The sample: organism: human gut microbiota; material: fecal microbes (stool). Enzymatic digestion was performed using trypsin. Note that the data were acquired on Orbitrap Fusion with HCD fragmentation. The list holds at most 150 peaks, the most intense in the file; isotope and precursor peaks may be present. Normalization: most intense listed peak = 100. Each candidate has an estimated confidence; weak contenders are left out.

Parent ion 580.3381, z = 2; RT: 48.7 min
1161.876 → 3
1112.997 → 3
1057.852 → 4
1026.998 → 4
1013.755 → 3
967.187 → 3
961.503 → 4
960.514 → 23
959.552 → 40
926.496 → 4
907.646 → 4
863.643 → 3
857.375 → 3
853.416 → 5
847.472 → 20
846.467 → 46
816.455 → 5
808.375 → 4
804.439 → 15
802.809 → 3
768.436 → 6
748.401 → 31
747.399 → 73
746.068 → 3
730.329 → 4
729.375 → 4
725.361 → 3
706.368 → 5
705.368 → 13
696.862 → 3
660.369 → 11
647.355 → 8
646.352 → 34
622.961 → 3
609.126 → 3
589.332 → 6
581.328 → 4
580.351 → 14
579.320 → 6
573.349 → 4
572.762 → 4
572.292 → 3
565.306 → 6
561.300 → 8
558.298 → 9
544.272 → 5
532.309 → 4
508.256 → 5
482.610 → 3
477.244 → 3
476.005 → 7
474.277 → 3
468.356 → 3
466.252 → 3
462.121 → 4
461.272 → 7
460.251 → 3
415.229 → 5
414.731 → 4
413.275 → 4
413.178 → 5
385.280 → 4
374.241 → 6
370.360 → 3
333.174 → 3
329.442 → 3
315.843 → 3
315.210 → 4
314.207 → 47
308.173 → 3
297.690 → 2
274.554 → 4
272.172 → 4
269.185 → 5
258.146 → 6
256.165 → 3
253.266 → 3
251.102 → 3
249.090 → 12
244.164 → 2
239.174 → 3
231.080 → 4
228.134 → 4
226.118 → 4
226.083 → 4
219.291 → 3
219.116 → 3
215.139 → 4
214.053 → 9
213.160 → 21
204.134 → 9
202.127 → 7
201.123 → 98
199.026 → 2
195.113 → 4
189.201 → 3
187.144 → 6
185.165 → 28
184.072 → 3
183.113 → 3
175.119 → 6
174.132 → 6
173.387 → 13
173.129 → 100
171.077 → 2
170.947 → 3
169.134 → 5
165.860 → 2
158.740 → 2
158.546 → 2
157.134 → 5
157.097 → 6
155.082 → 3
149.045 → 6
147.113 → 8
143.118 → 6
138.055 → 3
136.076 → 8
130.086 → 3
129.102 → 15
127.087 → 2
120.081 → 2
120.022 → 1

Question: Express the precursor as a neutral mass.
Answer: A neutral mass of 1158.662 Da follows from (m/z − 1.00728) × 2.

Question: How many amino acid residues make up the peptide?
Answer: The peptide is 13 residues long.

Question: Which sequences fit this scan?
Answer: TVIVTGGASGIGK
Est. probability: 0.99

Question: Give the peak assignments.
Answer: a2 = 173.129, b2 = 201.123, y9 = 747.399, b3 = 314.207, y10 = 846.467, y11 = 959.552, y8 = 646.352, y9 13C = 748.401, internal-VI-CO = 185.165, internal-VI = 213.160, y10 13C = 847.472, y1-H2O = 129.102, y2 = 204.134, y8 13C = 647.355, y1 = 147.113, y5 = 461.272, b2 13C = 202.127, a2 13C = 174.132, y7 = 589.332, y4 = 374.241, y6-NH3++ = 258.146, y6 = 532.309, b3 13C = 315.210, internal-GIG = 228.134, b4 = 413.275, a4 = 385.280, y10-H2O++ = 414.731, b2-H2O = 183.113, y1-NH3 = 130.086

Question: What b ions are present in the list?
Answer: b2, b3 and b4.